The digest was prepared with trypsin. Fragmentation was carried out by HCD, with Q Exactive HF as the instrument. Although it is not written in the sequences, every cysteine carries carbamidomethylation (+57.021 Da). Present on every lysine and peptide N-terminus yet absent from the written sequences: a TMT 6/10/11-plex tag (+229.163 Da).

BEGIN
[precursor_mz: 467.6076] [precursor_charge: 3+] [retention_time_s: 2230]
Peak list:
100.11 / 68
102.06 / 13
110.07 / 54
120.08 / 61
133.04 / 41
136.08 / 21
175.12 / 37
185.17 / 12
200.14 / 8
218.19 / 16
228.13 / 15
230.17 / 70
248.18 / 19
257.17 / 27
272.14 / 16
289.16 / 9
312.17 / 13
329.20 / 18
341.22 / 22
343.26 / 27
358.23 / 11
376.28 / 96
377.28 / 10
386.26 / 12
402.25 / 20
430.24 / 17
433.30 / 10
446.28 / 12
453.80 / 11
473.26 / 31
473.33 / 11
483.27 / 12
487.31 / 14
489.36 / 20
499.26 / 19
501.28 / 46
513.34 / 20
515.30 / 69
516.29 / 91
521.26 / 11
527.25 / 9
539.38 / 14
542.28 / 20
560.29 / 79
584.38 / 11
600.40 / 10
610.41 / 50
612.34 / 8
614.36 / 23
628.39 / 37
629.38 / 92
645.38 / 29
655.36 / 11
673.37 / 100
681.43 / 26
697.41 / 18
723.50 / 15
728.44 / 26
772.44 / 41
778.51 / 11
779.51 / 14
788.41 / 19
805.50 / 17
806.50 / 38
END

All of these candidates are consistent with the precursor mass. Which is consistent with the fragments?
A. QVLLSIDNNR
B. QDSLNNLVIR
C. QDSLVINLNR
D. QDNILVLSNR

Choice C (QDSLVINLNR).

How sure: almost certain
Fragment annotation:
175.12	y1+
289.16	y2+
402.25	y3+
516.29	y4+
629.38	y5+
728.44	y6+
358.23	b1+
473.26	b2+
560.29	b3+
673.37	b4+
772.44	b5+
272.14	y2-NH3+
499.26	y4-NH3+
612.34	y5-NH3+
542.28	b3-H2O+
655.36	b4-H2O+
645.38	a4+
341.22	int. INL
230.17	intact tag
Apparently also in the isolation window: GVEICIATPGR [z=3] - y3+ 329.20, b2+ 386.26, y5+ 501.28, b3+ 515.30, y6+ 614.36, b4+ 628.39, b5+ 788.41